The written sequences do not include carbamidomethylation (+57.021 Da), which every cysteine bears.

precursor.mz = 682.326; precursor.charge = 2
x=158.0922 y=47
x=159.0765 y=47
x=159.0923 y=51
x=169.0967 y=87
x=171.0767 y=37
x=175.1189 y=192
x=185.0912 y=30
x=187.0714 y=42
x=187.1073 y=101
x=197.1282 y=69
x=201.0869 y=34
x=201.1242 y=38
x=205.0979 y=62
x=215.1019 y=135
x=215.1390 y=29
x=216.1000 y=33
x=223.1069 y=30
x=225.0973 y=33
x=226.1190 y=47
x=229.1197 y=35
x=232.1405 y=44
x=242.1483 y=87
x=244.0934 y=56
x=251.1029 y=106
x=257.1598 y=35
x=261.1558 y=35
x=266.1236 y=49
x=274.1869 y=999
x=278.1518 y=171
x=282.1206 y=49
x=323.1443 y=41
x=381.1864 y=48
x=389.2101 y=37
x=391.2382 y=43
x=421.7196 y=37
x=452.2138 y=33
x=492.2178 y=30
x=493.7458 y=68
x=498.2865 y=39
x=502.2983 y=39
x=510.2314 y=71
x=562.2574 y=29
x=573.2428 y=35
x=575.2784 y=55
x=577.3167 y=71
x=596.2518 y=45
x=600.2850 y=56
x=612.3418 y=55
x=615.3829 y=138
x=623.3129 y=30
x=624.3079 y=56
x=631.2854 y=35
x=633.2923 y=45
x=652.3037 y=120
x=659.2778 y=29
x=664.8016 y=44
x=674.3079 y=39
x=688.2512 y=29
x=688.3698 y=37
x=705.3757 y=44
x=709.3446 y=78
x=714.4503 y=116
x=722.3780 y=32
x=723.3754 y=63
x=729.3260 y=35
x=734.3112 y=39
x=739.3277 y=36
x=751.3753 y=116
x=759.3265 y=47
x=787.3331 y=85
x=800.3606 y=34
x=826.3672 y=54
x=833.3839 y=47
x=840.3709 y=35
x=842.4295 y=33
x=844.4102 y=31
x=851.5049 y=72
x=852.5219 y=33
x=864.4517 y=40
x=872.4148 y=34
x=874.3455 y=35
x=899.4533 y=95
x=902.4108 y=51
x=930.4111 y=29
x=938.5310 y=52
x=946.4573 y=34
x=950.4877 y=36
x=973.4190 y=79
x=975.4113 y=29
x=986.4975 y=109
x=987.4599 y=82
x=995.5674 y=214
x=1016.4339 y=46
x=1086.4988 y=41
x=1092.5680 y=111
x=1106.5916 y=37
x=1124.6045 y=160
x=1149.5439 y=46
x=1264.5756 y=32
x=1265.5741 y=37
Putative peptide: VDYSGHQWLMK 99%
Chemical formula: C62H90N16O17S
Calculated mass: 1362.6391 Da
Bond coverage: 9 of 10
Order not fixed by the main ion series: M10-K11
Peak identities: imm W (159.09), a2 (187.11), b2 (215.10), y2 (278.15), y3 (391.24), y6++ (421.72), y8++ (493.75), y9++ (575.28), y4 (577.32), a6 (631.29), b6 (659.28), y5 (705.38), b7 (787.33), y6 (842.43), y7 (899.45), b8 (973.42), y8 (986.50), b9 (1086.50), y9 (1149.54), y10 (1264.58), y10 13C (1265.57)

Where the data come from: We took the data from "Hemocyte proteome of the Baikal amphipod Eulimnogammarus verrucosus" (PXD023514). Descriptive proteome of circulating hemocytes from the Lake Baikal endemic amphipod Eulimnogammarus verrucosus, to catalogue hemocyte proteins including immune-related ones. Two protein extracts were prepared, one with and one without SDS to improve membrane protein recovery, each measured in three technical replicates. Protease for the digest: trypsin. The spectra were recorded on Q Exactive.